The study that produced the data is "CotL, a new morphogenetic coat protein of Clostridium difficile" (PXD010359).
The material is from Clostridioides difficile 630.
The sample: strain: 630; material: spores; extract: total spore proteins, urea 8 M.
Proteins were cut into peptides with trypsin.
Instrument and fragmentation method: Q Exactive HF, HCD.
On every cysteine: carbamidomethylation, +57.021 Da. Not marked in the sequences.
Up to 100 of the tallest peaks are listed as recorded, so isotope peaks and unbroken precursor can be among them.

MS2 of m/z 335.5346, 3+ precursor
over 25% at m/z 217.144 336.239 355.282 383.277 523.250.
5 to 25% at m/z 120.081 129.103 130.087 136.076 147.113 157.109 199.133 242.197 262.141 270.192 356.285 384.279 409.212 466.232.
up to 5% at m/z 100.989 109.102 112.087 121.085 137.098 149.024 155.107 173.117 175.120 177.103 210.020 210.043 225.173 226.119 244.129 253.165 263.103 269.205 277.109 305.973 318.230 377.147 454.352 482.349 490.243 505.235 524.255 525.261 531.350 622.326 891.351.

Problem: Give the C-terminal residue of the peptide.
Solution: Lysine, i.e. K.

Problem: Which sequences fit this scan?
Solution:
1) RLIVGGFDK | 99%

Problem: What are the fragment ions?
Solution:
* 112.09 = imm. R-NH3
* 120.08 = imm. F
* 121.09 = imm. F M+1
* 129.10 = y1-H2O
* 130.09 = y1-NH3
* 147.11 = y1
* 242.20 = a2
* 244.13 = y2-H2O
* 253.17 = b2-NH3
* 262.14 = y2
* 263.10 = FD internal
* 270.19 = b2
* 355.28 = a3
* 356.29 = a3 M+1
* 377.15 = GGFD internal
* 383.28 = b3
* 384.28 = b3 M+1
* 409.21 = y3
* 454.35 = a4
* 466.23 = y4
* 482.35 = b4
* 505.24 = y5-H2O
* 523.25 = y5
* 524.26 = y5 M+1
* 525.26 = y5 M+2
* 622.33 = y6

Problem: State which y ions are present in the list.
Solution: y1, y2, y3, y4, y5 and y6.